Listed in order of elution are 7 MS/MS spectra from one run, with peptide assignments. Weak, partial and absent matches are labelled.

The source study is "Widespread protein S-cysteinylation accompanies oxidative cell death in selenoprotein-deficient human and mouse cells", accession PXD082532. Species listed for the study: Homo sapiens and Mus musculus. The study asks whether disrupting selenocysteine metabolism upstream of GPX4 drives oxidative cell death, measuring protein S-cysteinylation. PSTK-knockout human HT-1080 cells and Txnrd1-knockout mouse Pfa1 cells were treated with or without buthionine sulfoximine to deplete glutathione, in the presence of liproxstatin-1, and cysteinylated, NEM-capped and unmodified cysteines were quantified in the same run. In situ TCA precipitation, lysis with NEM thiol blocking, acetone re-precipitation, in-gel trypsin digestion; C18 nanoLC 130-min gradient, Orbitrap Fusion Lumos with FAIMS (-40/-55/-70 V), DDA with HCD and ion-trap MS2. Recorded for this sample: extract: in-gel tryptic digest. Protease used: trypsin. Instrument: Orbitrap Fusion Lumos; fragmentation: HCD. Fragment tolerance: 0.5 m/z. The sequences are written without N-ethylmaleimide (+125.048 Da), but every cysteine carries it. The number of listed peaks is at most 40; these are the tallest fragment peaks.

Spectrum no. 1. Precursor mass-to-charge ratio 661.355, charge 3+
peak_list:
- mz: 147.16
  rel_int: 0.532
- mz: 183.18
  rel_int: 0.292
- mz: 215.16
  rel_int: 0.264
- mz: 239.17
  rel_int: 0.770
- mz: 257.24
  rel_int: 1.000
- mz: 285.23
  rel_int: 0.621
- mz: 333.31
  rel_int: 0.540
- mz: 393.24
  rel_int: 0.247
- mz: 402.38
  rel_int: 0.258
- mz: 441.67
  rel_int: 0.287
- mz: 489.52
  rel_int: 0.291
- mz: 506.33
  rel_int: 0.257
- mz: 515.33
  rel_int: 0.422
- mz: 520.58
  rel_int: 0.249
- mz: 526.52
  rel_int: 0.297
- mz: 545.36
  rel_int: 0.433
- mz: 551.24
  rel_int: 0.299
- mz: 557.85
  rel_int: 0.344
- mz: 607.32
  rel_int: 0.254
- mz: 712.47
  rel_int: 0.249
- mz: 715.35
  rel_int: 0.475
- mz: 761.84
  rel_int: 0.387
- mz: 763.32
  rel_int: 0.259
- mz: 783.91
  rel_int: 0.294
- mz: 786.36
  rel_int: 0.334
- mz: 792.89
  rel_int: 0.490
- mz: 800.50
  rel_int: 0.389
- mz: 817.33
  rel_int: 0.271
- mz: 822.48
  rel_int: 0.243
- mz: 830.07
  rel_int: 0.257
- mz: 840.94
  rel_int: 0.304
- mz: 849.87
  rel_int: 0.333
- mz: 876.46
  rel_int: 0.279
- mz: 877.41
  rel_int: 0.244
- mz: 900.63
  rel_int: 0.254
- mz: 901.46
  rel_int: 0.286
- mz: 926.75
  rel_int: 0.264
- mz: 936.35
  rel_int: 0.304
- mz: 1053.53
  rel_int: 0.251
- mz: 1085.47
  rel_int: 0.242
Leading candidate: [+42.0106]-ELISGHGFAQNQLVIWK
Confidence: tentative
Fragment annotation: y1 = 147.16, a2 = 257.24, b2 = 285.23, y2 = 333.31, y4 = 545.36, y14-H2O++ = 783.91, y6 = 786.36, y14++ = 792.89, y15++ = 849.87, y7 = 900.63

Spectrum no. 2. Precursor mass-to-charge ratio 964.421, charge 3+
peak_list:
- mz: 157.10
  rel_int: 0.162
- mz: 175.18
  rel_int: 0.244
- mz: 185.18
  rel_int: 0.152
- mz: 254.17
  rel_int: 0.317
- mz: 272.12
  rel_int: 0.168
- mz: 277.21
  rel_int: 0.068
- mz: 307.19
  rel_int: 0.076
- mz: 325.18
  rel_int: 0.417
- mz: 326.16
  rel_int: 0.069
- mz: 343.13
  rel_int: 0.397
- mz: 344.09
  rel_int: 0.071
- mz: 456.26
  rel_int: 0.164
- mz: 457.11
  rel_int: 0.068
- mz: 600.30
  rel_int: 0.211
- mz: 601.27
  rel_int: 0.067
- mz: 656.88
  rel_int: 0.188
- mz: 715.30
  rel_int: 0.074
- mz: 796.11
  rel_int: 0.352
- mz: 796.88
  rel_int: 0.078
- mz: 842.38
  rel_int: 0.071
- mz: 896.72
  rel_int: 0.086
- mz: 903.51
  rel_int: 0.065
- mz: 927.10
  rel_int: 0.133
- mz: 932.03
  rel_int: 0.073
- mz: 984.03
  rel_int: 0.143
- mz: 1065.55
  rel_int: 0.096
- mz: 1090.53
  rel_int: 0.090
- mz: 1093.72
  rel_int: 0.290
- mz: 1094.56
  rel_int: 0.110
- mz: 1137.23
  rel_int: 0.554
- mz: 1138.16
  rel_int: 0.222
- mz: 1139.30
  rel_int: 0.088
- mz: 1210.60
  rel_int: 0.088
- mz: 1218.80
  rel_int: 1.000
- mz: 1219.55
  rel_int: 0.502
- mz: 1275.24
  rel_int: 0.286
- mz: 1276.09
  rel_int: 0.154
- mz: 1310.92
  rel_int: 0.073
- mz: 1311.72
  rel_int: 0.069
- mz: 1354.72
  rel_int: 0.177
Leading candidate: [+42.0106]-AASAIYSGYIFDYDYYRDDFYDR
Confidence: good
Fragment annotation: a2 or y1-H2O = 157.10, y1 = 175.18, b2 = 185.18, b3-H2O = 254.17, b3 = 272.12, b4-H2O = 325.18, b4 = 343.13, b5 = 456.26, b5 isotope = 457.11, y4 = 600.30, y9++ = 656.88, y5 = 715.30, y11++ = 796.11, y13++ or y22+++ = 927.10, y16++ = 1093.72, y17++ = 1137.23, y18++ = 1218.80, b20++ = 1219.55, y19++ = 1275.24, y20++ = 1310.92

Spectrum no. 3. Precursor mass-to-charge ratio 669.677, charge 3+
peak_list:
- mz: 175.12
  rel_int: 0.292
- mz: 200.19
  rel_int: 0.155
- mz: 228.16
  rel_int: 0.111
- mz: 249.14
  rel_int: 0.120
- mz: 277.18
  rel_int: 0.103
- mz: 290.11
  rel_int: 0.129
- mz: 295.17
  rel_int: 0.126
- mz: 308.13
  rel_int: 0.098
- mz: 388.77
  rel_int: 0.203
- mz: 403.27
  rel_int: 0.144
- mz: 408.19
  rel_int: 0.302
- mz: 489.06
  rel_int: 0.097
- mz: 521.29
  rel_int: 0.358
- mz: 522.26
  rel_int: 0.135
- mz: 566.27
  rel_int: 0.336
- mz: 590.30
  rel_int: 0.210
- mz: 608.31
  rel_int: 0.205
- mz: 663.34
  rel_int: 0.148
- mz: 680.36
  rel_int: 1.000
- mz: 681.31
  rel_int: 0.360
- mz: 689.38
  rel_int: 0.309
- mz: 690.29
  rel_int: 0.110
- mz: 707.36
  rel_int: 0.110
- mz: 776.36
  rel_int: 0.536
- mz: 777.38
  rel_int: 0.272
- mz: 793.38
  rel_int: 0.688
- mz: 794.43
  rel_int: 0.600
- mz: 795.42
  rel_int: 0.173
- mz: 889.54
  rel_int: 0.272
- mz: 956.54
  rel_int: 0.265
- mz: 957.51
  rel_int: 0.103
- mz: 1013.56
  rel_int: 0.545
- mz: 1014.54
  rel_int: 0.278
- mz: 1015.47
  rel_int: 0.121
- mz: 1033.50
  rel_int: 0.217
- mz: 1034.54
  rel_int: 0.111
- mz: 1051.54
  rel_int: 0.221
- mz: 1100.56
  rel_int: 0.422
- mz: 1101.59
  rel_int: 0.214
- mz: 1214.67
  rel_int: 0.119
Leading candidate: [+42.0106]-DHLLSVSLSGYINYLDR
Confidence: good
Fragment annotation: y1 = 175.12, b2-H2O = 277.18, y2 = 290.11, b2 = 295.17, y3 = 403.27, b3 = 408.19, b9-H2O++ = 489.06, b4 = 521.29, b4 isotope = 522.26, y4 = 566.27, b5-H2O = 590.30, b5 = 608.31, y5-NH3 = 663.34, y5 = 680.36, y5 isotope = 681.31, b6-H2O = 689.38, b6-H2O isotope = 690.29, b6 = 707.36, b7-H2O or y6-NH3 = 776.36, y6 = 793.38, y7 = 956.54, y7 isotope = 957.51, y8 = 1013.56, y8 isotope = 1014.54, b10-H2O = 1033.50, b10-H2O isotope = 1034.54, b10 = 1051.54, y9 = 1100.56, y9 isotope = 1101.59, b11 = 1214.67

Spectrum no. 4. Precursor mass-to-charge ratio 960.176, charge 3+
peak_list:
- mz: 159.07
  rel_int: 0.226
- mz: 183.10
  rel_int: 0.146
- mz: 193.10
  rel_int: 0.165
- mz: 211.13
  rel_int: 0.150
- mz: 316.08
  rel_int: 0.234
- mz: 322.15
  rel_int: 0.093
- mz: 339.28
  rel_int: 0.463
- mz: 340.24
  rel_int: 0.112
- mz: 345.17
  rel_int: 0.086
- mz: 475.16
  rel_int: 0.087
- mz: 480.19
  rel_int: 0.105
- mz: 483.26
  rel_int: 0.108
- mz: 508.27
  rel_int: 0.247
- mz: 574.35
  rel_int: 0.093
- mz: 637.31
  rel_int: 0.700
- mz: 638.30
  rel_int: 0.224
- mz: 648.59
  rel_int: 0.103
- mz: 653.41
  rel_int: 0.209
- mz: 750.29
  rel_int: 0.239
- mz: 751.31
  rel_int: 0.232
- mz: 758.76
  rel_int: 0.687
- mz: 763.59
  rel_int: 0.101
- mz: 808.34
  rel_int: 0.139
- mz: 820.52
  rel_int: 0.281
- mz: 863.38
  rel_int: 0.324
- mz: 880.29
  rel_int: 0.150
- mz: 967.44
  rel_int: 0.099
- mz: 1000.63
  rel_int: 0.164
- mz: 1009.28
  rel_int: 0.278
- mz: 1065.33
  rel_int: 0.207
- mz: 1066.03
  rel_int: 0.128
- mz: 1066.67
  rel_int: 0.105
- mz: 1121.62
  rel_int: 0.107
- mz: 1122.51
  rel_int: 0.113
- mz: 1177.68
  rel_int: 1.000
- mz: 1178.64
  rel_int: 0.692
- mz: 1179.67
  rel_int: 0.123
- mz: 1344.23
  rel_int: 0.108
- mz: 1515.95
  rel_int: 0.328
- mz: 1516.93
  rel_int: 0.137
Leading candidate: IGEWELIQESGVPLKPLFGPGYTGIR, carrying a sodium ion in place of a proton (+21.982 Da) at an undetermined site
Confidence: good
Fragment annotation: Imm-W = 159.07, b3 = 322.15, y3 = 345.17, a4 = 480.19, b4 = 508.27, b5 = 637.31, b5 isotope = 638.30, y12++ = 653.41, b6 = 750.29, y14++ = 758.76, y7 = 763.59, y15++ = 808.34, y8 = 820.52, b7 = 863.38, y17++ = 880.29, y9 = 967.44, y20++ = 1065.33, y21++ = 1121.62, y11 = 1177.68, y11 isotope = 1178.64, y14 = 1515.95, y14 isotope = 1516.93

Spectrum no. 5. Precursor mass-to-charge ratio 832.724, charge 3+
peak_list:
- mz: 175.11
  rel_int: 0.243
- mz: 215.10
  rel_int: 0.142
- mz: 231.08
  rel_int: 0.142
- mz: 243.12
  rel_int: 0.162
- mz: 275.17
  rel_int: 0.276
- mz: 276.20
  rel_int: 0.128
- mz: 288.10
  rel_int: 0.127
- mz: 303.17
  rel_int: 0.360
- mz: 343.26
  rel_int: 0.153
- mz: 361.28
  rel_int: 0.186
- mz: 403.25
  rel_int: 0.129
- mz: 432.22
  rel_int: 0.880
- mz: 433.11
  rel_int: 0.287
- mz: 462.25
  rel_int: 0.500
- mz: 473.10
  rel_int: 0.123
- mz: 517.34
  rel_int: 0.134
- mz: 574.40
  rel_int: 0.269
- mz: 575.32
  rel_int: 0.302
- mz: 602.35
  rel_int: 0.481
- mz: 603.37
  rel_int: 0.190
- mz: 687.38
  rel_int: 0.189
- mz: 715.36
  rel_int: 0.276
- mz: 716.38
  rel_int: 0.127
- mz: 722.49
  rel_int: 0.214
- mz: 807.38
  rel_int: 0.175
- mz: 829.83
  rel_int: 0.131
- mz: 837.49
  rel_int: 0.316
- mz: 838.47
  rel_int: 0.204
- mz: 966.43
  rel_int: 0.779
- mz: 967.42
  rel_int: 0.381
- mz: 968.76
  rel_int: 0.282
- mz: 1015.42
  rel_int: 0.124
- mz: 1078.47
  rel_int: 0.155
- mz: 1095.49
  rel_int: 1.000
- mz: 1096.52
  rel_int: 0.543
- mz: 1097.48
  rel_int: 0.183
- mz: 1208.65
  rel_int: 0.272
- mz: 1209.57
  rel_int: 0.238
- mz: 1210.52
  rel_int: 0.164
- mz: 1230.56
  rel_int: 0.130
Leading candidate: [+42.0106]-IFELGLGDDDGNLEEDFITWR
Confidence: good
Fragment annotation: y1 = 175.11, a2 = 275.17, y4++ = 288.10, b2 = 303.17, y2-H2O = 343.26, y2 = 361.28, b3 = 432.22, b3 isotope = 433.11, y3 = 462.25, a4 = 517.34, y4 = 575.32, b5 = 602.35, b5 isotope = 603.37, a6 = 687.38, b6 = 715.36, b6 isotope = 716.38, y5 = 722.49, y6 = 837.49, y6 isotope = 838.47, y7 = 966.43, y7 isotope = 967.42, y8-NH3 = 1078.47, y8 = 1095.49, y8 isotope = 1096.52, y9 = 1208.65, y9 isotope = 1209.57

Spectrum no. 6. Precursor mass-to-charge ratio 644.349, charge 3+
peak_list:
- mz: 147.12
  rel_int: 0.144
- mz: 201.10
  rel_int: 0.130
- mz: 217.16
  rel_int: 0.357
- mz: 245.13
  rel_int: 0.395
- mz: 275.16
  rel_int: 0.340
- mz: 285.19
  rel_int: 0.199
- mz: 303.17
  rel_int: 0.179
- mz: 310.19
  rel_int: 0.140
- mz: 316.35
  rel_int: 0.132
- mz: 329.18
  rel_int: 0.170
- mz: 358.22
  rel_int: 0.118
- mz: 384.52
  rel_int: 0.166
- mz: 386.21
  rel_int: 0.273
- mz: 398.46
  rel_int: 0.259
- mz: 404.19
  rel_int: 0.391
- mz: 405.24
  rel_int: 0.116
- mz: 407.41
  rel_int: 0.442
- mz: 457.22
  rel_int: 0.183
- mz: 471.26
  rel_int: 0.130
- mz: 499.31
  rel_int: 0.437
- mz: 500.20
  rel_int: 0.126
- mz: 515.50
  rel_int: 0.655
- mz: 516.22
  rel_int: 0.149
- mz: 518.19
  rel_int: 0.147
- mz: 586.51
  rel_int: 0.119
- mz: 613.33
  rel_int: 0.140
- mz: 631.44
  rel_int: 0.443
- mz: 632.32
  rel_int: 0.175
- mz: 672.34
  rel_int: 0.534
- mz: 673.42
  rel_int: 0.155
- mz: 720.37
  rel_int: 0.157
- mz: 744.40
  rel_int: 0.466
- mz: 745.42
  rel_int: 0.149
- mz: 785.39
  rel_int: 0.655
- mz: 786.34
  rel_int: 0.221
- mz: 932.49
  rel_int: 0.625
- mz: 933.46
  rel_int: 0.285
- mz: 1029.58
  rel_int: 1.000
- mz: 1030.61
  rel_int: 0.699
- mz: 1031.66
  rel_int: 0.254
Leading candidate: [+42.0106]-IFTLNLSAPFISQFYK
Confidence: good
Fragment annotation: y1 = 147.12, a2 = 275.16, b2-H2O = 285.19, b2 = 303.17, y2 = 310.19, b5++ = 316.35, b3-H2O = 386.21, b3 = 404.19, b3 isotope = 405.24, y3 = 457.22, b4-H2O = 499.31, b4-H2O isotope = 500.20, y8++ = 515.50, b5-H2O = 613.33, b5 = 631.44, b5 isotope = 632.32, y5 = 672.34, y5 isotope = 673.42, b6 = 744.40, b6 isotope = 745.42, y6 = 785.39, y6 isotope = 786.34, y7 = 932.49, y7 isotope = 933.46, y8 = 1029.58, y8 isotope = 1030.61

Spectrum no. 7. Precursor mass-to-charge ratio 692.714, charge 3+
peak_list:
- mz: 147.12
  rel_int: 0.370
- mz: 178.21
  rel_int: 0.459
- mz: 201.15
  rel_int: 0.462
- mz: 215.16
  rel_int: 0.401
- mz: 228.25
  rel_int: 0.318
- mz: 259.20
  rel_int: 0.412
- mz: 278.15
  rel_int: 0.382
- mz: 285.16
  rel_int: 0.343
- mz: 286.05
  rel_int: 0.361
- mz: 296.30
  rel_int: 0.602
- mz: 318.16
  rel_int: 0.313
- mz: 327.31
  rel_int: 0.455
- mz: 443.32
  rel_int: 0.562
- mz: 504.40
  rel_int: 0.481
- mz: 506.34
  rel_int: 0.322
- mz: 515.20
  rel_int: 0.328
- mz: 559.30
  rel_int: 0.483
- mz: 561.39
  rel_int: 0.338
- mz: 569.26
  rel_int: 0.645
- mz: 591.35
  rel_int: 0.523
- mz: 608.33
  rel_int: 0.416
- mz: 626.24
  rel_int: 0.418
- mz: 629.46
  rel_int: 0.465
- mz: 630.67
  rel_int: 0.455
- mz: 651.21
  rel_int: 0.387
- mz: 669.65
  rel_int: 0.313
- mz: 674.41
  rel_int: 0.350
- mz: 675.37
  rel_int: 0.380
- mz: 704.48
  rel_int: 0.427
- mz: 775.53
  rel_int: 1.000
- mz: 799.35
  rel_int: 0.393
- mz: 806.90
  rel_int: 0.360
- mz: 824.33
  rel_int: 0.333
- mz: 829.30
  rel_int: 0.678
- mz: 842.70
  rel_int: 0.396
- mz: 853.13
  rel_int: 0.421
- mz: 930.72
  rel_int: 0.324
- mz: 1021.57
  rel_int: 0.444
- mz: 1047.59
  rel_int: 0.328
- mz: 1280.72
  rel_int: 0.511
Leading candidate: ITVVGVGAVGM[+15.9949]ACAISILMK as its M+2 isotope
Confidence: firm
Fragment annotation: y1 = 147.12, b2 = 215.16, y2 = 278.15, y4 = 504.40, b6 = 569.26, y5 = 591.35, b7 = 626.24, y6 = 704.48, y7 = 775.53, b17++ = 842.70, y18++ = 930.72